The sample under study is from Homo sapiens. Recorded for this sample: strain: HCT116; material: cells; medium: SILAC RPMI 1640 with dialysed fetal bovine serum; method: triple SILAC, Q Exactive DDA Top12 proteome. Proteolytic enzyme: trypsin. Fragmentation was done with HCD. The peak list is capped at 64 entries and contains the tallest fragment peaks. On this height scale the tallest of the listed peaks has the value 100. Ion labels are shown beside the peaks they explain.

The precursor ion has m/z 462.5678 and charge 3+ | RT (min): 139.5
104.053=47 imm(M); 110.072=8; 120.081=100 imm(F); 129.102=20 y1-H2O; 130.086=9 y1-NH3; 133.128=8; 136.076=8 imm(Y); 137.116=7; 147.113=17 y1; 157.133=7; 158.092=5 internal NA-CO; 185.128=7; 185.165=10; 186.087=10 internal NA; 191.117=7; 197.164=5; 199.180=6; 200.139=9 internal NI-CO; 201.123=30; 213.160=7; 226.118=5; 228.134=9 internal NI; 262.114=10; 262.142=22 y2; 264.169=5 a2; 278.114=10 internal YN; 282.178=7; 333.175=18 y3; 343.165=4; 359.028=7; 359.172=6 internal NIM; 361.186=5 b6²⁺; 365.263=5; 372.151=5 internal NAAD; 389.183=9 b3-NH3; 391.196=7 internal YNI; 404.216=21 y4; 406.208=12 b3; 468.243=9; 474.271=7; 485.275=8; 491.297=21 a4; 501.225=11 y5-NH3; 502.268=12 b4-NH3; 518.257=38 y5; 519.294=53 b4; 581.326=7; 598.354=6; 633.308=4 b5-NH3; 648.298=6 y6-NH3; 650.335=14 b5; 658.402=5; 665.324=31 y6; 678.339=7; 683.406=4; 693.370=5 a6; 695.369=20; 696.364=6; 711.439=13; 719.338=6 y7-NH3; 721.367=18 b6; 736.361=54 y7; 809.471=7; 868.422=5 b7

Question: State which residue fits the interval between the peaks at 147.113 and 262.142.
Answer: The residue mass of aspartate (D) is 115.027, which matches the gap of 115.029.

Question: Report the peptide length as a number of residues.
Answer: Number of residues: 12.

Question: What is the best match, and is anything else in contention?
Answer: {"KYNIMAFNAADK": "99%"}